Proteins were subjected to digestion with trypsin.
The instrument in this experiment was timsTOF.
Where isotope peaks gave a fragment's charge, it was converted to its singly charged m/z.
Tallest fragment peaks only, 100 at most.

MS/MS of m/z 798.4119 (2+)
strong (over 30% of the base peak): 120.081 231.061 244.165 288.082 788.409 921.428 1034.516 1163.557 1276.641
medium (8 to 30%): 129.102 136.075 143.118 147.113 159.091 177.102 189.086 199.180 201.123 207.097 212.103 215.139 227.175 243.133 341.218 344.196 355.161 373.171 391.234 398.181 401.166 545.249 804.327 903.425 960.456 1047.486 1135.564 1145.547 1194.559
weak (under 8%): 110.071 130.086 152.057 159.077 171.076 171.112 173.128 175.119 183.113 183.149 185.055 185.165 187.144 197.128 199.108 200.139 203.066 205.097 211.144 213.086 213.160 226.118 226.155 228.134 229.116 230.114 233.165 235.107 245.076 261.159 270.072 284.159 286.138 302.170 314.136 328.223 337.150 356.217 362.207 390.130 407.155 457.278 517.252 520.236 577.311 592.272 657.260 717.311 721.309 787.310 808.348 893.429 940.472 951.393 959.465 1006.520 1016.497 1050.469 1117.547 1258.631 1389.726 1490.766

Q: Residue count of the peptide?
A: 15 amino acid residues.

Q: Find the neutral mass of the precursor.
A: Evaluating 2 × (m/z − 1.00728) gives 1594.809 Da.

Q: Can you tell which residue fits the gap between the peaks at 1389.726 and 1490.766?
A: The difference is 101.040, which corresponds to threonine (T), residue mass 101.048.

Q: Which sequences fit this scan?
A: GFGSDKESILELITS
Estimated confidence: almost certain

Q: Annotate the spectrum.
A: 120.081 Imm-F, 177.102 a2, 189.086 y2-H2O, 205.097 b2, 207.097 y2, 302.170 y3-H2O, 328.223 int(LIT), 355.161 int(DKE-H2O), 356.217 int(ILE), 373.171 int(DKE), 407.155 int(FGSD), 592.272 b6, 721.309 b7, 808.348 b8, 903.425 b9-H2O, 921.428 b9, 1006.520 a10, 1016.497 b10-H2O, 1034.516 b10, 1135.564 a11, 1145.547 b11-H2O, 1163.557 b11, 1258.631 b12-H2O, 1276.641 b12, 1389.726 b13, 1490.766 b14

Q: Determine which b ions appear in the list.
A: b2, b6, b7, b8, b9, b10, b11, b12, b13 and b14.

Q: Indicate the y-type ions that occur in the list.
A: y2.

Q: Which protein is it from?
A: Annexin A6 (Anxa6, P14824), residues 35 to 49 (not unique: other genes encoding it, 1).